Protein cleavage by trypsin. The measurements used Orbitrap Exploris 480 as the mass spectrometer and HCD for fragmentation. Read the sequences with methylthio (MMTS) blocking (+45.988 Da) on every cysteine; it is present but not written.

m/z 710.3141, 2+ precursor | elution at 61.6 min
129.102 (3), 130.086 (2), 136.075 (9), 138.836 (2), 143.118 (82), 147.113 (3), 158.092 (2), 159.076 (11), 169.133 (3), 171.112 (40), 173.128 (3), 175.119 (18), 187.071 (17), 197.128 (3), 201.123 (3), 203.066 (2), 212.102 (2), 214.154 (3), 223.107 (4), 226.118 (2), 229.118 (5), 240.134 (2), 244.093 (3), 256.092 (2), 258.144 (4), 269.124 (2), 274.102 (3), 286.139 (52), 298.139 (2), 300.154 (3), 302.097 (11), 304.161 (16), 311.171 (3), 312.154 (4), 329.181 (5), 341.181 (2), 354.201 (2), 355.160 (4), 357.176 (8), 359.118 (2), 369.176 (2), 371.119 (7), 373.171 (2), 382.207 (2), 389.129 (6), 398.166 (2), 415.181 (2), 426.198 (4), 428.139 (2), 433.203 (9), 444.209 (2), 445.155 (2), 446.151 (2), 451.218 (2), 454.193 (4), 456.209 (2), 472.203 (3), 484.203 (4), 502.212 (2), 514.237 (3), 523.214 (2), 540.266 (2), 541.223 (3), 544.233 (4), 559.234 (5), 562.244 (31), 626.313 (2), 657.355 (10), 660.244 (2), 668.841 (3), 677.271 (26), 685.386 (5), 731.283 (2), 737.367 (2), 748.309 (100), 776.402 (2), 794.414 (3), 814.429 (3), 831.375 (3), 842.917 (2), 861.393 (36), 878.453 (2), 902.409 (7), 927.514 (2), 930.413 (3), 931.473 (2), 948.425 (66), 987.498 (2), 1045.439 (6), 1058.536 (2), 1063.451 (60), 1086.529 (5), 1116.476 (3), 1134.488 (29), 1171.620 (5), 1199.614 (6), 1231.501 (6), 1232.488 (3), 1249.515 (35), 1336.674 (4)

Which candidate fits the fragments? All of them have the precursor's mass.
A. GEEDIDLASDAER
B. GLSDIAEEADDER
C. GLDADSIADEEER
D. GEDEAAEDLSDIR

Chosen: C (GLDADSIADEEER). For the b and y ions, the match counts are 7 for A, 7 for B, 17 for C and 3 for D.

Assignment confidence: near certain
Matched peaks: y1 +R = 175.119 | y2 +E = 304.161 | y3 +E = 433.203 | y4 +E = 562.244 | y5 +D = 677.271 | y6 +A = 748.309 | y7 +I = 861.393 | y8 +S = 948.425 | y9 +D = 1063.451 | y10 +A = 1134.488 | y11 +D = 1249.515 | b2 +GL = 171.112 | b3 +D = 286.139 | b4 +A = 357.176 | b5 +D = 472.203 | b6 +S = 559.234 | b11 = 1116.476 | y1-NH3 = 158.092 | y4-H2O = 544.233 | y5-NH3 = 660.244 | y6-NH3 = 731.283 | y8-H2O = 930.413 | y9-H2O = 1045.439 | y11-H2O = 1231.501 | y11-NH3 = 1232.488 | b5-H2O = 454.193 | b6-H2O = 541.223 | a2 = 143.118 | a3 = 258.144 | a4 = 329.181 | a5 = 444.209 | DA-CO internal = 159.076 | SI-CO internal = 173.128 | DA internal = 187.071 | SI internal = 201.123 | DS internal = 203.066 | LD internal = 229.118 | ADS-H2O internal = 256.092 | ADS internal = 274.102 | LDA internal = 300.154 | DAD internal = 302.097 | DADS internal = 389.129 | LDAD internal = 415.181 | ADEE internal = 445.155